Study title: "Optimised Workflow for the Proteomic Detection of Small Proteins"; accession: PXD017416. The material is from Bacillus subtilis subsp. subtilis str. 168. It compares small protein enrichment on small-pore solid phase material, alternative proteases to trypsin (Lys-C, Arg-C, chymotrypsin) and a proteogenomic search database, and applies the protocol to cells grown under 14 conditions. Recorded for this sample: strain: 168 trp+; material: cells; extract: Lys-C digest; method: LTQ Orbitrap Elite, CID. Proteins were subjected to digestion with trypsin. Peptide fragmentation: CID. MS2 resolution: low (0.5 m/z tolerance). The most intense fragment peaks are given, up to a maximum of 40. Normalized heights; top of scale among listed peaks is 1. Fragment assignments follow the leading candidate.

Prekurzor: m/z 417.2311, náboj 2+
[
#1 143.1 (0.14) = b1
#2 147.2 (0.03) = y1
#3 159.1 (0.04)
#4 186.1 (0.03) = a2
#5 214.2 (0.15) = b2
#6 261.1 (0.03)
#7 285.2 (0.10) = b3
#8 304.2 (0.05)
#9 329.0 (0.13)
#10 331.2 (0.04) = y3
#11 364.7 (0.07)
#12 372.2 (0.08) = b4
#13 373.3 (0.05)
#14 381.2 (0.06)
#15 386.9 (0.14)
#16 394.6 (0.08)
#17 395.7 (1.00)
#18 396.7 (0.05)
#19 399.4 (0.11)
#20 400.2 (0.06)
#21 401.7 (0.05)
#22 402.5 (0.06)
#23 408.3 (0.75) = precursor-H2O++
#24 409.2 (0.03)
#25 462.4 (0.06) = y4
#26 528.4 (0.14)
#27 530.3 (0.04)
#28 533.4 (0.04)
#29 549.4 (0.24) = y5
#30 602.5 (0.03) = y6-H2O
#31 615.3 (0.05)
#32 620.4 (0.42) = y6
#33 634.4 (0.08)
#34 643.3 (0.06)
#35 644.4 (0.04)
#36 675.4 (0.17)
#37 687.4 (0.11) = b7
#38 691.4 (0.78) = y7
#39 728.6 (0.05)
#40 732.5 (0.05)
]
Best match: [Carbamyl]-VAASMALK [likely]